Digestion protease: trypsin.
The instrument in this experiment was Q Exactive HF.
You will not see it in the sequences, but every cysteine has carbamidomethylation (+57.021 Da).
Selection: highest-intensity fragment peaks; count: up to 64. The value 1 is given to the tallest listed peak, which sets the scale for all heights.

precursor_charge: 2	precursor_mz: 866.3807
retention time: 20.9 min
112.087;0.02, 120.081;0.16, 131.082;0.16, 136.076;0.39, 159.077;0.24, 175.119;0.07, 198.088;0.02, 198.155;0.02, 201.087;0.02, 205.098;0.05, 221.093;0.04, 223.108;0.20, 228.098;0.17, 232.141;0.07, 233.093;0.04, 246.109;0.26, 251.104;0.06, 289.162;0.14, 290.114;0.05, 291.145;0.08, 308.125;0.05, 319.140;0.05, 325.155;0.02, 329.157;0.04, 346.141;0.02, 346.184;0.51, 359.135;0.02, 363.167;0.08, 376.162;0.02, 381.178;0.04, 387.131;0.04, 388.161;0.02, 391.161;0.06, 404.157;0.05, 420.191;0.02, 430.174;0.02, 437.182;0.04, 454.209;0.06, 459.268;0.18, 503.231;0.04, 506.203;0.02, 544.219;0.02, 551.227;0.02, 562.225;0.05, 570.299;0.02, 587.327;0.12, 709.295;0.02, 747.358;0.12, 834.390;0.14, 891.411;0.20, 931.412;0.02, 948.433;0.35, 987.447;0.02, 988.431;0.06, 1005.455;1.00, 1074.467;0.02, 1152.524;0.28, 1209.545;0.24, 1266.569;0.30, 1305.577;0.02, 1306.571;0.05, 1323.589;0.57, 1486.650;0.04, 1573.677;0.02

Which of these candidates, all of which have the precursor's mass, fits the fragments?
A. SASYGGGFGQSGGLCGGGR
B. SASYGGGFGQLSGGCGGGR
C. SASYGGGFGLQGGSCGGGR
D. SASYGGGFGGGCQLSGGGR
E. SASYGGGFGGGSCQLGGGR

E, peptide SASYGGGFGGGSCQLGGGR.

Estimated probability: 0.99
Identified fragments: 112.087 [Imm-R-17]; 120.081 [Imm-F]; 131.082 [a(2)]; 136.076 [Imm-Y]; 159.077 [b(2)]; 175.119 [y(1)]; 205.098 [GF internal]; 221.093 [YG internal]; 223.108 [SY-28 internal]; 228.098 [b(3)-18]; 232.141 [y(2)]; 233.093 [SY-18 internal]; 246.109 [b(3)]; 251.104 [SY internal]; 289.162 [y(3)]; 290.114 [SYG-18 internal]; 308.125 [SYG internal]; 319.140 [GGGF internal]; 329.157 [y(4)-17]; 346.184 [y(4)]; 391.161 [b(4)-18]; 459.268 [y(5)]; 503.231 [y(11)^2+]; 562.225 [b(7)-18]; 570.299 [y(6)-17]; 587.327 [y(6)]; 709.295 [b(8)-18]; 747.358 [y(7)]; 834.390 [y(8)]; 891.411 [y(9)]; 931.412 [y(10)-17]; 948.433 [y(10)]; 987.447 [y(11)-18]; 988.431 [y(11)-17]; 1005.455 [y(11)]; 1152.524 [y(12)]; 1209.545 [y(13)]; 1266.569 [y(14)]; 1305.577 [y(15)-18]; 1306.571 [y(15)-17]; 1323.589 [y(15)]; 1486.650 [y(16)]; 1573.677 [y(17)]